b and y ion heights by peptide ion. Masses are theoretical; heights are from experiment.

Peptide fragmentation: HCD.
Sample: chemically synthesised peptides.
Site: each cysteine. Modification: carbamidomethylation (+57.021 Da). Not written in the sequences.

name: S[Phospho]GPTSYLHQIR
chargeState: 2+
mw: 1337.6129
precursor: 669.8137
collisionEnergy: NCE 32
Mz: [175.119, 288.203, 416.262, 458.754, 553.320, 557.804, 586.315, 666.405, 829.468, 916.500, 1017.548]
I: [490, 90, 250, 120, 509, 260, 230, 400, 509, 599, 999]
ion: ["y1", "y2", "y3", "y7²⁺", "y4", "y9²⁺", "y10²⁺", "y5", "y6", "y7", "y8"]

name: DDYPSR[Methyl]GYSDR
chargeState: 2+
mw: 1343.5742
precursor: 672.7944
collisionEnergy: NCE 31
Mz: [175.119, 476.236, 557.767, 597.263, 615.281, 1055.443, 1170.470]
I: [150, 30, 999, 50, 230, 20, 110]
ion: ["y1", "y8²⁺", "y9²⁺", "y5", "y10²⁺", "b9", "b10"]

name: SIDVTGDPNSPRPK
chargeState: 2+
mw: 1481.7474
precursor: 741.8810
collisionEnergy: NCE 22
Mz: [201.123, 244.166, 316.150, 415.219, 497.319, 516.266, 534.775, 584.309, 641.823, 688.315, 795.447, 899.411, 910.474, 967.496, 986.443, 1068.543, 1167.612, 1239.596, 1282.639]
I: [80, 70, 260, 190, 100, 150, 70, 250, 340, 519, 999, 30, 70, 240, 50, 300, 40, 40, 100]
ion: ["b2", "y2", "b3", "b4", "y4", "b5", "y10²⁺", "y11²⁺", "y12²⁺", "b7", "y7", "b9", "y8", "y9", "b10", "y10", "y11", "b12", "y12"]

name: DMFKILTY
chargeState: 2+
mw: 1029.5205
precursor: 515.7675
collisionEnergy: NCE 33
Mz: [182.081, 247.075, 283.129, 394.143, 396.213, 522.238, 635.322, 637.392, 748.406, 784.460, 849.454]
I: [999, 380, 629, 190, 30, 130, 440, 260, 280, 460, 100]
ion: ["y1", "b2", "y2", "b3", "y3", "b4", "b5", "y5", "b6", "y6", "b7"]

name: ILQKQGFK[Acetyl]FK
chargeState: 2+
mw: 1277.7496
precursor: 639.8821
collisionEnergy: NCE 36
Mz: [147.113, 227.175, 294.181, 464.287, 611.355, 668.377, 796.435, 924.530, 1052.589]
I: [879, 380, 509, 470, 150, 999, 679, 939, 380]
ion: ["y1", "b2", "y2", "y3", "y4", "y5", "y6", "y7", "y8"]

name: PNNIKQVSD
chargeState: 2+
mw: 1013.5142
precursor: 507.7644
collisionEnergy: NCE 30
Mz: [134.045, 212.103, 221.077, 320.145, 326.146, 397.730, 439.230, 441.246, 448.204, 567.325, 576.299, 689.383, 695.383, 794.452, 803.426, 917.469]
I: [321, 642, 999, 83, 511, 297, 488, 297, 143, 178, 606, 131, 226, 333, 428, 392]
ion: ["y1", "b2", "y2", "y3", "b3", "b7²⁺", "b4", "b8²⁺", "y4", "b5", "y5", "y6", "b6", "b7", "y7", "y8"]

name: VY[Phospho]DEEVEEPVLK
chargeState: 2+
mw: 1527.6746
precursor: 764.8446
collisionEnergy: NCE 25
Mz: [147.113, 260.197, 343.105, 456.318, 458.132, 585.361, 587.175, 714.403, 716.217, 813.472, 815.286, 942.514, 944.328, 1071.557, 1073.371, 1186.584, 1382.576, 1429.613]
I: [270, 210, 899, 729, 559, 450, 599, 999, 679, 899, 310, 559, 160, 370, 270, 989, 60, 240]
ion: ["y1", "y2", "b2", "y4", "b3", "y5", "b4", "y6", "b5", "y7", "b6", "y8", "b7", "y9", "b8", "y10", "b11", "y11"]

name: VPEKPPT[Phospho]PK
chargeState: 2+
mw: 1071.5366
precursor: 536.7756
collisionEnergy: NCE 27
Mz: [147.113, 197.128, 244.166, 310.146, 326.171, 454.266, 487.241, 619.285, 747.380, 829.386, 876.423, 973.475]
I: [50, 70, 120, 20, 20, 60, 999, 120, 70, 30, 80, 70]
ion: ["y1", "b2", "y2", "y5²⁺", "b3", "b4", "y8²⁺", "y5", "y6", "b7", "y7", "y8"]

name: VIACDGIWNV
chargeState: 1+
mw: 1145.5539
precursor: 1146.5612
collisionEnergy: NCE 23
Mz: [418.208, 559.254, 588.314, 616.276, 729.360, 863.372, 915.439, 934.409, 1029.482]
I: [90, 100, 60, 360, 999, 180, 709, 330, 380]
ion: ["y3", "b5", "y5", "b6", "b7", "y7", "b8", "y8", "b9"]